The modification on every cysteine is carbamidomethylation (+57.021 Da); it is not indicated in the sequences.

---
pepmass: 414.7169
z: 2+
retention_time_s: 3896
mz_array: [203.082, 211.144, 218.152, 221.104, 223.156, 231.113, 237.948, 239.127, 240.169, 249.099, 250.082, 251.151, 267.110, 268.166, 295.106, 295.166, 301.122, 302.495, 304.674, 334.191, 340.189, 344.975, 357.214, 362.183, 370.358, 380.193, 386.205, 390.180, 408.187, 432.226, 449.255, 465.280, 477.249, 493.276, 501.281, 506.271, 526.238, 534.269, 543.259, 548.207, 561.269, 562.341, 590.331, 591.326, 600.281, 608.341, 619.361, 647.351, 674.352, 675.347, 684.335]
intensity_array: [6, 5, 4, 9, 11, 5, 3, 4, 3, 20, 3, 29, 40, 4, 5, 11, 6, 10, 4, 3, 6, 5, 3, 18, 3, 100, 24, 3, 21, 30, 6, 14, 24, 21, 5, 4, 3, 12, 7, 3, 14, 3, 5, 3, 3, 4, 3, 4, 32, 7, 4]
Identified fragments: 240.17 (a3), 268.17 (b3), 295.17 (y2), 340.19 (int. PLE), 362.18 (int. LEH-H2O), 380.19 (int. LEH), 386.21 (y6^2+), 432.23 (y3), 477.25 (int. PLEH), 493.28 (int. LEHL), 506.27 (a5), 534.27 (b5), 543.26 (y4-H2O), 561.27 (y4), 590.33 (int. PLEHL), 619.36 (a6), 647.35 (b6), 674.35 (y5)
Sequence: GPLEHLY
Conf.: 0.99
Formula: C39H57N9O11
Calculated monoisotopic mass: 827.4178 Da
Cleavages seen: 6 of 6
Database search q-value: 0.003
Protein match: Insulin-like growth factor-binding protein 2 (IGFBP2, P18065)
Protein positions: 248-254
Termini: one end was not made by the enzyme

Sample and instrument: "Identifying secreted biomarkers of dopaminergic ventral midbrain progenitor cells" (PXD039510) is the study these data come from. The origin of the sample is Homo sapiens. Digestion protease: trypsin. MS/MS fragmentation: HCD.